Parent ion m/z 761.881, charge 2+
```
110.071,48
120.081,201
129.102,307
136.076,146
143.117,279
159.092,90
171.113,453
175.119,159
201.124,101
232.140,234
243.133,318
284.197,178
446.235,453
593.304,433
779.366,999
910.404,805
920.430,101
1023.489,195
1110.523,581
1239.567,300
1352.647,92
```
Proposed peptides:
1) AVLESLMGEFPSSR - 0.99
Mods: none | Elemental formula: C66H107N17O22S | Calculated monoisotopic mass: 1521.7497 Da | Matched intensity: 86% | From protein: HTH-type transcriptional regulatory protein TyrR (phhR, Q88EH4) | Position in protein: 479-492 | Protein's organism: Pseudomonas putida
Fragment matches: {"y1": 175.119, "y4": 446.235, "y5": 593.304, "y7": 779.366, "y8": 910.404, "y9": 1023.489, "y10": 1110.523, "y11": 1239.567, "y12": 1352.647, "b2": 171.113, "b3": 284.197, "a2": 143.117, "internal-SL": 201.124, "internal-LE": 243.133, "immonium F": 120.081}

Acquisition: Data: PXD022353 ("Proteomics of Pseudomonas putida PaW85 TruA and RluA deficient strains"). Sample origin: Pseudomonas putida KT2440. Peptides were produced with trypsin as the protease. Spectra from LTQ Orbitrap XL.